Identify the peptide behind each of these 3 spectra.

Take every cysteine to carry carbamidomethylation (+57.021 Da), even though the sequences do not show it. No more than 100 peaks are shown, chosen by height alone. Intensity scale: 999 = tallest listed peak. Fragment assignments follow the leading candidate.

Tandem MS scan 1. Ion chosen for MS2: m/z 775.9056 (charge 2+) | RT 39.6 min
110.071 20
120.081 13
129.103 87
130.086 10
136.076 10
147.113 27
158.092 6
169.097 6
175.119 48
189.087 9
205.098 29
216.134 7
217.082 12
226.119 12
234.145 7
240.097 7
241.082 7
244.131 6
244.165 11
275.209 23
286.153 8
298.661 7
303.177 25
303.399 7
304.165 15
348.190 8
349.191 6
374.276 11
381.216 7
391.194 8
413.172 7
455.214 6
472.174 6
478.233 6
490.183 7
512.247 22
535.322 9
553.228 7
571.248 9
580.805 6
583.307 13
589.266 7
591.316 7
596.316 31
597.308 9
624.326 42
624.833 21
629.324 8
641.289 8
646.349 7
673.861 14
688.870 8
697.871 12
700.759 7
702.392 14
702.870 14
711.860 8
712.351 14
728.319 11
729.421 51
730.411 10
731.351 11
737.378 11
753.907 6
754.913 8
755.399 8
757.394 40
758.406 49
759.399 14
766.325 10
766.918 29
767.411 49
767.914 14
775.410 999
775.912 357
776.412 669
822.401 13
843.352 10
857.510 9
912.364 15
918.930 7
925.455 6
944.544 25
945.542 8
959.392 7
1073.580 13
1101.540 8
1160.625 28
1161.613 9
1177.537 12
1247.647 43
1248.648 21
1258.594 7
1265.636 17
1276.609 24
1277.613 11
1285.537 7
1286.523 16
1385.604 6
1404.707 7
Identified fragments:
776.412 prec++ 13C
775.912 prec++
129.103 y1-H2O
729.421 y6
1247.647 y11
624.326 y11++
205.098 b2
1160.625 y10
147.113 y1
944.544 y8
1276.609 b12
275.209 y2
1248.648 y11 13C
624.833 y11++ 13C
304.165 b3
673.861 y12++
1073.580 y9
120.081 immonium F
583.307 PEEVK internal
822.401 b8
1177.537 b11
226.119 GVS-H2O internal
1277.613 b12 13C
374.276 y3
130.086 y1-NH3
857.510 y7
945.542 y8 13C
286.153 b3-H2O
391.194 b4
1258.594 b12-H2O
589.266 b11++
1404.707 b13
478.233 b5
455.214 PEEV internal
580.805 y10++
244.131 GVS internal
Matches:
  FGVSSESKPEEVKK - 99%
Mass error: -1.4 ppm
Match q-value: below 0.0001
Organism: Homo sapiens

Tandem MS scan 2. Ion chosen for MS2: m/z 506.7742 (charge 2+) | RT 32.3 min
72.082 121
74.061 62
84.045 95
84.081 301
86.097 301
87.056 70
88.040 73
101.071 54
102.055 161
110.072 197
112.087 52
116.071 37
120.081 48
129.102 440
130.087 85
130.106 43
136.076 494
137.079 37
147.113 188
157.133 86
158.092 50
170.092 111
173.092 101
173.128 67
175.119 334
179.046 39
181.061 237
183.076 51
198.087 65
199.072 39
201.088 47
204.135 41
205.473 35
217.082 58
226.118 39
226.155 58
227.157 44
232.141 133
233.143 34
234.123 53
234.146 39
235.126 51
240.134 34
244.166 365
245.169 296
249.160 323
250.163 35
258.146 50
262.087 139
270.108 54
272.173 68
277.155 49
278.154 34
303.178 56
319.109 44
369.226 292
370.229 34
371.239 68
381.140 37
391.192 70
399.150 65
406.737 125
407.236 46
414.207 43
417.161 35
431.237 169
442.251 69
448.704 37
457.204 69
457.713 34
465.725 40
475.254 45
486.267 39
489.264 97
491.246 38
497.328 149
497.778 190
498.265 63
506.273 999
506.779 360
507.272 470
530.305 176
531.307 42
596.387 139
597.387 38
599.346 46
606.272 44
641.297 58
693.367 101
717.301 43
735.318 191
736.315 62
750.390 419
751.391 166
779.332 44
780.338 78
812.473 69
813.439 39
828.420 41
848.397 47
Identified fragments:
506.779 prec++
175.119 y1
249.160 y4++
84.081 immonium K-NH3
369.226 y3
497.778 prec-H2O++
102.055 a1
497.328 y4
596.387 y5
406.737 y7++
72.082 immonium V
173.092 a2
84.045 immonium E-H2O
442.251 y8++
812.473 y7
272.173 y2
399.150 b4-H2O
498.265 prec-NH3++
270.108 b3-H2O
112.087 immonium R-NH3
183.076 b2-H2O
158.092 y1-NH3
201.088 b2
407.236 y7++ 13C
597.387 y5 13C
417.161 b4
370.229 y3 13C
Matches:
  EASEVKPPR - 99%
Mass error: -1.0 ppm
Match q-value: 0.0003
Organism: Homo sapiens

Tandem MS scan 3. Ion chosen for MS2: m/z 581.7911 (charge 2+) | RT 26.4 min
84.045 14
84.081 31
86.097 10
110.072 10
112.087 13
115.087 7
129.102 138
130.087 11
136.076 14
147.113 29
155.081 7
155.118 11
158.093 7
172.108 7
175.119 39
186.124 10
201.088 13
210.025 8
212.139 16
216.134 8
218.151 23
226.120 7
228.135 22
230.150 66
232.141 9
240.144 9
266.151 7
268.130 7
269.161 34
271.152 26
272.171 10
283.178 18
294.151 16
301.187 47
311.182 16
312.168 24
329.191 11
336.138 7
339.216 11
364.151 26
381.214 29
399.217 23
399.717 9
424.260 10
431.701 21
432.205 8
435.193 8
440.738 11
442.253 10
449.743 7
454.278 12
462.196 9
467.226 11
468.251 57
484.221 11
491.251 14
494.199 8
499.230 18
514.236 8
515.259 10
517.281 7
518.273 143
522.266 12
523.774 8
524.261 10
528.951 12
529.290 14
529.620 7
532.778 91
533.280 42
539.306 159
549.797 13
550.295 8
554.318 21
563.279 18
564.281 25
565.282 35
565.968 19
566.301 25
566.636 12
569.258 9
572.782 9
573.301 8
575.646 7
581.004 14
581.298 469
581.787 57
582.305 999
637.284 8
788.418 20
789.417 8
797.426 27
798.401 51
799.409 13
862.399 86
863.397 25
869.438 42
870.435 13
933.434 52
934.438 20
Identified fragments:
129.102 y1-H2O
862.399 y7
230.150 b2
933.434 y8
798.401 y7-CH4SO
301.187 b3
869.438 b8
84.081 immonium K-NH3
147.113 y1
381.214 b4-NH3
863.397 y7 13C
431.701 y7++
934.438 y8 13C
283.178 b3-H2O
212.139 b2-H2O
294.151 y2
84.045 immonium E-H2O
549.797 prec-CH4SO++
870.435 b8 13C
799.409 y7-CH4SO 13C
522.266 y4
467.226 y8++
130.087 y1-NH3
572.782 prec-H2O++
569.258 PQDVE internal
550.295 prec-CH4SO++ 13C
432.205 y7++ 13C
637.284 y5
Matches:
  TKAPQDVEM(ox)K - 99%
Mass error: -2.0 ppm
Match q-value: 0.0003
Organism: Homo sapiens

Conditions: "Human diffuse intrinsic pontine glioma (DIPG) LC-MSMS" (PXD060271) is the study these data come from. The sample was taken from Homo sapiens. The study examines how H3.3K27M oncohistones drive CREB5/ID1 expression to sustain stem-like states in diffuse intrinsic pontine glioma (DIPG) cells, and how CREB5 works with the chromatin remodeler BRG1. This dataset is an anti-Flag immunoprecipitation mass spectrometry experiment in DIPG cells, comparing a Flag-tagged bait with an empty vector control. Proteins were digested with trypsin. The mass spectrometer used was Q Exactive HF, with HCD as the fragmentation method.